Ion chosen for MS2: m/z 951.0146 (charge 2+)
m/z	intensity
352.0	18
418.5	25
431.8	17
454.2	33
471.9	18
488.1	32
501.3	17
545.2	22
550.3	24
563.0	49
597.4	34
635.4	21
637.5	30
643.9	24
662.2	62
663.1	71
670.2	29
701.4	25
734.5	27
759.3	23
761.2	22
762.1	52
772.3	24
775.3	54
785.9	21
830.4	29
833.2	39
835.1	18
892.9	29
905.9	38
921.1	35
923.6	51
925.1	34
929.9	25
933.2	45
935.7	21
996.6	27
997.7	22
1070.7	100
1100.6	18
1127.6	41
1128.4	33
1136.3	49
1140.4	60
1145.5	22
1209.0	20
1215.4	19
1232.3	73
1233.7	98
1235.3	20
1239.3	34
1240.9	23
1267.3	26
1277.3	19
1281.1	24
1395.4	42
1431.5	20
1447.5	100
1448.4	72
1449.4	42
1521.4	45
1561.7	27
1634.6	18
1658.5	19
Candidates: not identified
Neutral mass: 1900.015 Da

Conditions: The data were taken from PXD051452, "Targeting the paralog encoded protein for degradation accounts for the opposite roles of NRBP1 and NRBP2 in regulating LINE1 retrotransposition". The sample material stems from Homo sapiens. Experimental condition: strain: MCF-7; material: cells; extract: immunoprecipitate, in-gel trypsin digest. Proteolysis was carried out with trypsin. Expect fragment mass errors of up to 0.5 m/z.